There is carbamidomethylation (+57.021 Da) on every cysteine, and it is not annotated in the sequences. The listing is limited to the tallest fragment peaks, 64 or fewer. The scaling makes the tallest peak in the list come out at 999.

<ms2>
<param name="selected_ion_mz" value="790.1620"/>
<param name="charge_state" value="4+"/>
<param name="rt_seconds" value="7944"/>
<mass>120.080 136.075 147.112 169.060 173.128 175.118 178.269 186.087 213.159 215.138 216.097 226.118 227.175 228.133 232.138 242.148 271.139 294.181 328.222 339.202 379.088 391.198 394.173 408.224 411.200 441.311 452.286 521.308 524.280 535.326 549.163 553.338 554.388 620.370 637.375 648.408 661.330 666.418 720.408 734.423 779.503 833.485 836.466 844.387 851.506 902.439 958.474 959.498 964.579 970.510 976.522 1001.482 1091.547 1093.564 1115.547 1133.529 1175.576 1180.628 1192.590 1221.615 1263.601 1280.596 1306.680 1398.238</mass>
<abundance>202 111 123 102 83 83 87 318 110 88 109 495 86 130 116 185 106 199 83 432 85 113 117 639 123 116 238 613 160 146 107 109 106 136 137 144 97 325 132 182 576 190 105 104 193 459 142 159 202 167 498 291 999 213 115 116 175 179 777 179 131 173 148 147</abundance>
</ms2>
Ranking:
1) ANPQILTLLLQVM[+15.9949]DDGNLTDGQGNVINFK	99%
Modifications: oxidation on M13
Chemical formula: C137H225N37O46S
Calculated mass: 3156.6125 Da
Mass error: +2.0 ppm
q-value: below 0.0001
Protein match: ATP-dependent Clp protease ATP-binding subunit ClpL (clpL, Q99R88)
Taxon: Staphylococcus aureus
Fragment annotation: 120.08 is F immonium | 147.11 is y_1+ | 169.06 is b_2-NH3+ | 186.09 is b_2+ | 213.16 is internal VI | 215.14 is internal LT | 226.12 is internal PQ | 227.18 is internal IL | 228.13 is internal QV | 242.15 is internal QI | 271.14 is internal GNV | 294.18 is y_2+ | 328.22 is internal ILT | 339.20 is internal PQI | 391.20 is y_3-NH3+ | 394.17 is b_4-NH3+ | 408.22 is y_3+ | 411.20 is b_4+ | 452.29 is internal PQIL | 521.31 is y_4+ | 524.28 is b_5+ | 553.34 is internal PQILT | 620.37 is y_5+ | 637.38 is b_6+ | 666.42 is internal PQILTL | 720.41 is b_7-H2O+ | 734.42 is y_6+ | 833.49 is b_8-H2O+ | 851.51 is b_8+ | 959.50 is y_9-NH3+ | 964.58 is b_9+ | 976.52 is y_9+ | 1091.55 is y_10+ | 1175.58 is y_11-NH3+ | 1192.59 is y_11+

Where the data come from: The sample analysed here came from Staphylococcus aureus. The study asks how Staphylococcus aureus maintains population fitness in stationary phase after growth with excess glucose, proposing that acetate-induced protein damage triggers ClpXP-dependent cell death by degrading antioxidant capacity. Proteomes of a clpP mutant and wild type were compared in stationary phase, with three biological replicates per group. Digestion enzyme: trypsin. Mass spectrometer: Orbitrap Fusion Lumos.